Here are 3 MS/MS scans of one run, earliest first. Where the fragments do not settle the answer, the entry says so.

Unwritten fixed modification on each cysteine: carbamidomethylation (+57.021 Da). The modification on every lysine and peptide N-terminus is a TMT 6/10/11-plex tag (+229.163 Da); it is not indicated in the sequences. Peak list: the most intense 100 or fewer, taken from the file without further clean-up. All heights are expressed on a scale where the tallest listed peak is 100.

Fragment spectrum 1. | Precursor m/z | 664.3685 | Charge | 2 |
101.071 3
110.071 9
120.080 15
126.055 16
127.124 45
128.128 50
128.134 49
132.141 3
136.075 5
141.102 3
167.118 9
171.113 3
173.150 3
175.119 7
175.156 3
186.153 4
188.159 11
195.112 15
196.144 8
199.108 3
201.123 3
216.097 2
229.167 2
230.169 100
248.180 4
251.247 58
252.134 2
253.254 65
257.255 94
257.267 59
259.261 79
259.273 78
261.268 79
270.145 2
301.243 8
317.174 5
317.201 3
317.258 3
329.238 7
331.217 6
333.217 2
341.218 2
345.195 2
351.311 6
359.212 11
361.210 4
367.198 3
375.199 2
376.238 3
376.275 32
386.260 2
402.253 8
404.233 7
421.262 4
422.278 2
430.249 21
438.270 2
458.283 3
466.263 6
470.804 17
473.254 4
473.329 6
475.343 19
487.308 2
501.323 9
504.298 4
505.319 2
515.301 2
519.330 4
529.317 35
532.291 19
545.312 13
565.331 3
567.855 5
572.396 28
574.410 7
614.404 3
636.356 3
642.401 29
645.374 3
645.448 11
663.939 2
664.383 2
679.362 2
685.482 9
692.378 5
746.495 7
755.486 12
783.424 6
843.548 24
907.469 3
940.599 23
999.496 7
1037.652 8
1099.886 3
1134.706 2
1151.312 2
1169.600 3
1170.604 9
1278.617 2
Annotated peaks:
ion	m/z
y1	376.275
y2	505.319
y3	636.356
y4	783.424
y6	999.496
b1	329.238
b3	545.312
b4	692.378
y2-18	487.308
a1	301.243
a4	664.383
imm F	120.080
tag ion	230.169
tag reporter	127.124
tag reporter	128.128
tag reporter	128.134
Likeliest peptide: VTDFMEK
Assignment confidence: likely
Observed mass: 1326.722 Da

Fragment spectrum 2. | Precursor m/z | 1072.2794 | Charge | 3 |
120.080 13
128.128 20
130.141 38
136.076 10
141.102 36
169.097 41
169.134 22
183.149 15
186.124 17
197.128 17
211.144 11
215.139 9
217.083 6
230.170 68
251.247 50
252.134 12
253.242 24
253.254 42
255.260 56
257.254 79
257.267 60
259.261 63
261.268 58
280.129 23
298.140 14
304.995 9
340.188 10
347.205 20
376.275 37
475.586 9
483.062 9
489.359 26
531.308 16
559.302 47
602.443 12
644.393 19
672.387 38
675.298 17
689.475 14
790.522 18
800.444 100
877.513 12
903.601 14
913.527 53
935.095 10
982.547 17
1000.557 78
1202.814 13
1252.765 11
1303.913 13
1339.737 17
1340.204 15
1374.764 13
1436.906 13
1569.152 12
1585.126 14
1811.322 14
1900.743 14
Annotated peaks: -
Likeliest peptide: not identified
Observed mass: 3213.816 Da

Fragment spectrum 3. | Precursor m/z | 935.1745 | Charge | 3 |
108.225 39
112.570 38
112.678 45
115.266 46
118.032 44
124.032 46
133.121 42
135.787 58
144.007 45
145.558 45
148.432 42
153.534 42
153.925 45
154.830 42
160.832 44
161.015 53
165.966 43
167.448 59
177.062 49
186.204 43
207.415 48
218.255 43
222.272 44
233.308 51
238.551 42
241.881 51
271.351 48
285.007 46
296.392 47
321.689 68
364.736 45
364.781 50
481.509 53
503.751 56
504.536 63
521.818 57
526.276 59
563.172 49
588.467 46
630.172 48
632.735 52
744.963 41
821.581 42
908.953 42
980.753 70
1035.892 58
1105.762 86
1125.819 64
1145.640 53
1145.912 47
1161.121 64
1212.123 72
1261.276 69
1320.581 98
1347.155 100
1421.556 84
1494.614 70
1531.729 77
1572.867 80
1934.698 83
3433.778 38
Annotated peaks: -
Likeliest peptide: no reliable match
Observed mass: 2802.502 Da

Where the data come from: The material is from Mytilus galloprovincialis. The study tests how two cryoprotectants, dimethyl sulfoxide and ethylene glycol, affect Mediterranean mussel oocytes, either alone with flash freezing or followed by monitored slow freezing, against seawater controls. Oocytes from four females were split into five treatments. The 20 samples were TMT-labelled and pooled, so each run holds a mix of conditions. Conditions of this sample: material: oocytes; multiplexed conditions: seawater control, DMSO 1.5 M, ethylene glycol 1.5 M, each cryoprotectant with flash freezing or monitored slow freezing; fraction: 5. enzyme=trypsin. Measured on LTQ Orbitrap Elite.